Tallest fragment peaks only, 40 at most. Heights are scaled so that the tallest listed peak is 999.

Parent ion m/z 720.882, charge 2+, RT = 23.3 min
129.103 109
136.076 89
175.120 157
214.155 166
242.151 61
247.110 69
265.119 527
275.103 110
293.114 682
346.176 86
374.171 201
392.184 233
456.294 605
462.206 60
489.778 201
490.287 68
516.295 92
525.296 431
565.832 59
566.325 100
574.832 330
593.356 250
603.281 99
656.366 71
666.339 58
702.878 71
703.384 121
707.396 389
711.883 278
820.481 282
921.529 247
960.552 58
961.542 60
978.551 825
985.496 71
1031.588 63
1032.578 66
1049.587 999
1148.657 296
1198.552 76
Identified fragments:
y1+	175.120
y4+	456.294
y5+	593.356
y6+	707.396
y7+	820.481
y8+	921.529
y9+	978.551
y9++	489.778
y10+	1049.587
y10++	525.296
y11+	1148.657
y11++	574.832
y12++	656.366
b2+	293.114
b3+	392.184
y10-H2O++	516.295
y11-H2O++	565.832
b2-H2O+	275.103
b3-H2O+	374.171
b6-H2O+	603.281
a2+	265.119
precursor-H2O++	711.883
immonium Y	136.076
Interpretation: EYVAGTINHPAIR - 0.99
PTMs: none; Molecular formula: C64H101N19O19; Share of listed intensity explained: 85%; Precursor neutral mass: 1439.749 Da; Order not fixed by the main ion series: P10-I12

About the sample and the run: Protein digestion was performed with trypsin. Spectra from LTQ Orbitrap Elite, fragmentation method HCD.